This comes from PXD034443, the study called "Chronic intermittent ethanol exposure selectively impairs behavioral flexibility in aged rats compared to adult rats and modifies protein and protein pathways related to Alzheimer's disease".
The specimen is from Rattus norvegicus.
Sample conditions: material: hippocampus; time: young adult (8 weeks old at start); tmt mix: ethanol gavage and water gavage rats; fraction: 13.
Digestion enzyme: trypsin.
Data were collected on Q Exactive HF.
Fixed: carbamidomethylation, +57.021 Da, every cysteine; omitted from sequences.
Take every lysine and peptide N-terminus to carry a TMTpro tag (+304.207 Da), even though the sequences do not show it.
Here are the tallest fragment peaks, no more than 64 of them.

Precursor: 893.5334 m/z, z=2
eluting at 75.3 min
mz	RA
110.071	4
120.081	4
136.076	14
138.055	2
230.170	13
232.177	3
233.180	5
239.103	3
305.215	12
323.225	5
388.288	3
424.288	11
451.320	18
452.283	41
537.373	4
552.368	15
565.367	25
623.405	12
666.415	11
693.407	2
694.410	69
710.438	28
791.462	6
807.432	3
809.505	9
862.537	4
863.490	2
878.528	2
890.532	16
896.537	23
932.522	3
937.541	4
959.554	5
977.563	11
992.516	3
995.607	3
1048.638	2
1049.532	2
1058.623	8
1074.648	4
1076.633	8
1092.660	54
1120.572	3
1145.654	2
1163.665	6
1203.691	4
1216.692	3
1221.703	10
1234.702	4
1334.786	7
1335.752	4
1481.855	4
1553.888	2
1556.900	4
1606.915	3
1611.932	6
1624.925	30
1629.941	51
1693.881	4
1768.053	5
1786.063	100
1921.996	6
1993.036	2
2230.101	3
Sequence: FLEPVSVSATK (0.99)
Mods: only the fixed ones | Elemental formula: C70[13C]14H138N14[15N]4O23 | Calculated mass: 1785.0533 Da | Mass error: -0.6 ppm | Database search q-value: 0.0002 | Residues whose order the peaks leave open: none
Peak labels: 120.081 [immonium F] | 305.215 [whole tag] | 424.288 [a1] | 451.320 [y1] | 452.283 [b1] | 537.373 [a2] | 552.368 [y2] | 565.367 [b2] | 623.405 [y3] | 666.415 [a3] | 693.407 [y4-NH3] | 694.410 [b3] | 710.438 [y4] | 791.462 [b4] | 809.505 [y5] | 862.537 [a5] | 878.528 [y6-H2O] | 890.532 [b5] | 896.537 [y6] | 959.554 [b6-H2O] | 977.563 [b6] | 995.607 [y7] | 1048.638 [a7] | 1058.623 [b7-H2O] | 1074.648 [y8-H2O] | 1076.633 [b7] | 1092.660 [y8] | 1145.654 [b8-H2O] | 1163.665 [b8] | 1203.691 [y9-H2O] | 1216.692 [b9-H2O] | 1221.703 [y9] | 1234.702 [b9] | 1334.786 [y10] | 1335.752 [b10] | 1786.063 [parent]